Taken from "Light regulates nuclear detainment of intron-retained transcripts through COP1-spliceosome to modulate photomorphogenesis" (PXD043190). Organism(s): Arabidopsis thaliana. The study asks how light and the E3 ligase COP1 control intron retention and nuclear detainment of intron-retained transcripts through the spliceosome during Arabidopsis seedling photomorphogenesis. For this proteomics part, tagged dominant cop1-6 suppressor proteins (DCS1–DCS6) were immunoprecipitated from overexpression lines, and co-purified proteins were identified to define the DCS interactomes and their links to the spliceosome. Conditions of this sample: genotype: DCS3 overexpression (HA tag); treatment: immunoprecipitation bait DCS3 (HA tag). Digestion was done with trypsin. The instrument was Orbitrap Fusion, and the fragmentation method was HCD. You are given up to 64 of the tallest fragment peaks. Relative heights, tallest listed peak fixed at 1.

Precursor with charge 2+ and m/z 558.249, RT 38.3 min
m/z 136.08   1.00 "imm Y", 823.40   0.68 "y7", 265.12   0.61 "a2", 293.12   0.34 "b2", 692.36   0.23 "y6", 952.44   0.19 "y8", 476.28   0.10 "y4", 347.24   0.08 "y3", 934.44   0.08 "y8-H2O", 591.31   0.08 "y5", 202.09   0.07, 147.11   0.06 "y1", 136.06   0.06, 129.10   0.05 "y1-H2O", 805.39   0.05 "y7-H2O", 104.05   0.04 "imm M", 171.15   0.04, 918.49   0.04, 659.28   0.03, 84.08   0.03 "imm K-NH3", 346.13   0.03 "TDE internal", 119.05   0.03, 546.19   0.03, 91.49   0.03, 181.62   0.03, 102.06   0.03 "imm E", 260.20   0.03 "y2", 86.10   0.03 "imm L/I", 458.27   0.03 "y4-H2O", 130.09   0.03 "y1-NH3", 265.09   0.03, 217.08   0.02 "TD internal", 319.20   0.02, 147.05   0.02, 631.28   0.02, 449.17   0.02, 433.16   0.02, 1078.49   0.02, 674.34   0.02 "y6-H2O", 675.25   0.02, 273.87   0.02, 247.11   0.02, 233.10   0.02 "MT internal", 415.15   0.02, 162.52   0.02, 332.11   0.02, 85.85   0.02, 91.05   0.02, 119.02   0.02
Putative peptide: YEMTDESLK - very high
Molecular formula: C47H74N10O19S
Monoisotopic mass: 1114.4852 Da
Matched intensity: 85%
Cleavages seen: 8 of 8
Taxon: Arabidopsis thaliana
Cleavage: one end was not made by the enzyme
Residues the ladder does not order: none